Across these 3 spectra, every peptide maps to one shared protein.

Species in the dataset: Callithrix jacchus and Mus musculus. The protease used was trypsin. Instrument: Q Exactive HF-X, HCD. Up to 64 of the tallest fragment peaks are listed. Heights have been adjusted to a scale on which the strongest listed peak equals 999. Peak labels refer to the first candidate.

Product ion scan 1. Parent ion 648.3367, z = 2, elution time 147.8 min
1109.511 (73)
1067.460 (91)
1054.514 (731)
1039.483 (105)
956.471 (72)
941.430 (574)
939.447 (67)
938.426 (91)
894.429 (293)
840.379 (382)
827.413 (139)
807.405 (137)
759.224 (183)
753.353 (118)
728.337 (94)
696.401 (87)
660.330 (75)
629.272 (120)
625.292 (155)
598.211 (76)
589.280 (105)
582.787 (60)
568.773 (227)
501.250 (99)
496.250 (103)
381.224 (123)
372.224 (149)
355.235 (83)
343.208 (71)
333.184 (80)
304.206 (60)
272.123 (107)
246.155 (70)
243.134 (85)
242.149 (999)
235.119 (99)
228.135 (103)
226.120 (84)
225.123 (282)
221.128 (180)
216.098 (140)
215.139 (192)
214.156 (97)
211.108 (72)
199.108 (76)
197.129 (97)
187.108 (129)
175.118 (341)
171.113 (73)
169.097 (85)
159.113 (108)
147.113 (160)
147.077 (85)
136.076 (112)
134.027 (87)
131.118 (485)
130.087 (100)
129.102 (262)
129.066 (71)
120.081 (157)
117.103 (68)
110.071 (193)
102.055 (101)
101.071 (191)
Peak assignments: 175.118 -> y1+ +R; 246.155 -> y2+ +A; 333.184 -> y3+ +S; 496.250 -> y4+ +Y; 625.292 -> y5+ +E; 753.353 -> y6+ +Q; 840.379 -> y7+ +S; 941.430 -> y8+ +T; 1054.514 -> y9+ +L; 242.149 -> b2+ +LQ; 355.235 -> b3+ +L; 582.787 -> y10-H2O++; 225.123 -> b2-NH3+; 214.156 -> a2+; 197.129 -> internal LT-H2O; 215.139 -> internal LT; 216.098 -> internal SQ; 101.071 -> immonium Q; 102.055 -> immonium E; 136.076 -> immonium Y
Candidate: LQLTSQEYSAR
Reliability: fairly confident
Could also be: -

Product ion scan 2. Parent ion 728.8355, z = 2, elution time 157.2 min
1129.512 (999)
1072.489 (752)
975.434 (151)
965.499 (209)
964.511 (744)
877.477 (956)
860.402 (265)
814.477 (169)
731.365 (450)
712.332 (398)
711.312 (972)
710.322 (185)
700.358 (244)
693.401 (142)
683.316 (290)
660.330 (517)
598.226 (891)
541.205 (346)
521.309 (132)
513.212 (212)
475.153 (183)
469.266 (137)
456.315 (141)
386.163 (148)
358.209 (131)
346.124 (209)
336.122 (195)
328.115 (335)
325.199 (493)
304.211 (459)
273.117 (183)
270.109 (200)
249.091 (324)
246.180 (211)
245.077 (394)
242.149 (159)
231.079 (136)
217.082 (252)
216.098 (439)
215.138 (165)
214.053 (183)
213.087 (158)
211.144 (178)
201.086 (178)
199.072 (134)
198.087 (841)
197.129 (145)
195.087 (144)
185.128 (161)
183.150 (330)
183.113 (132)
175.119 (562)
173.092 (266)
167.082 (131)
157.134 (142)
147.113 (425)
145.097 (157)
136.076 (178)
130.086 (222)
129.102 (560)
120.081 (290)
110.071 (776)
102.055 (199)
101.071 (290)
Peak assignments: 147.113 -> y1+ +K; 246.180 -> y2+ +V; 521.309 -> y4+ +FQ; 877.477 -> y8+; 964.511 -> y9+ +S; 245.077 -> b2+ +DE; 346.124 -> b3+ +T; 129.102 -> y1-H2O+; 130.086 -> y1-NH3+; 328.115 -> b3-H2O+; 475.153 -> b4-H2O+; 217.082 -> a2+; 336.122 -> internal TM[Oxidation]S; 101.071 -> immonium Q; 102.055 -> immonium E; 120.081 -> immonium F
Candidate: DETM[Oxidation]SPSTAFQVK
Reliability: confident
Could also be: -

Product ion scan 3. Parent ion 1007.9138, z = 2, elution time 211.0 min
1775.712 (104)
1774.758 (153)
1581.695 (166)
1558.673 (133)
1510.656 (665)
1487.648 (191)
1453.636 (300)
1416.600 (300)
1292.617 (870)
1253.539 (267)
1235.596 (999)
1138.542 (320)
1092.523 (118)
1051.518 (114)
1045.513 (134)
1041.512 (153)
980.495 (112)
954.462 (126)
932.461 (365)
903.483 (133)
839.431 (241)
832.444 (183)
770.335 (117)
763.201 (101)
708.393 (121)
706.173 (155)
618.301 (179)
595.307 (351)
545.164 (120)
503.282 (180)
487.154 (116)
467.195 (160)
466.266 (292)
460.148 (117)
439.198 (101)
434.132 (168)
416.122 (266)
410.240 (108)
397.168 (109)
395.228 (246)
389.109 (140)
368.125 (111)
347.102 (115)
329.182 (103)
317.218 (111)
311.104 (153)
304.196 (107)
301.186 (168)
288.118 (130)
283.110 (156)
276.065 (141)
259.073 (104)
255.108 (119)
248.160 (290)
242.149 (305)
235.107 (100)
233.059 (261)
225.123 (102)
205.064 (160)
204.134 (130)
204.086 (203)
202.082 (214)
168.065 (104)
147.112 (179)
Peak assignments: 147.112 -> y1+ +K; 248.160 -> y2+ +T; 395.228 -> y3+ +F; 466.266 -> y4+ +A; 595.307 -> y5+ +E; 708.393 -> y6+ +I; 839.431 -> y7+ +M; 954.462 -> y8+ +D; 1138.542 -> y10+ +PS; 1235.596 -> y11+ +P; 618.301 -> y11++; 1292.617 -> y12+ +G; 1453.636 -> y13+ +C[Carboxymethyl]; 1510.656 -> y14+ +G; 1581.695 -> y15+ +A; 233.059 -> b2+ +AC[Carboxymethyl]; 347.102 -> b3+ +N; 434.132 -> b4+ +S; 416.122 -> b4-H2O+; 545.164 -> b6-NH3+; 706.173 -> b7-NH3+; 763.201 -> b8-NH3+; 205.064 -> a2+; 202.082 -> internal NS; 276.065 -> internal C[Carboxymethyl]N; 397.168 -> internal PPSD
Candidate: AC[Carboxymethyl]NSAGC[Carboxymethyl]GPPSDMIEAFTK
Reliability: confident
Could also be: -

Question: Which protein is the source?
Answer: Contactin-1 (CNTN1, U3BT82, Callithrix jacchus).

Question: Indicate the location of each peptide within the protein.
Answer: DETMSPSTAFQVK (771-783), LQLTSQEYSAR (857-867), ACNSAGCGPPSDMIEAFTK (883-901).

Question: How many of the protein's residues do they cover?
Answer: Residue count: 43 covered of 1018 total (4%).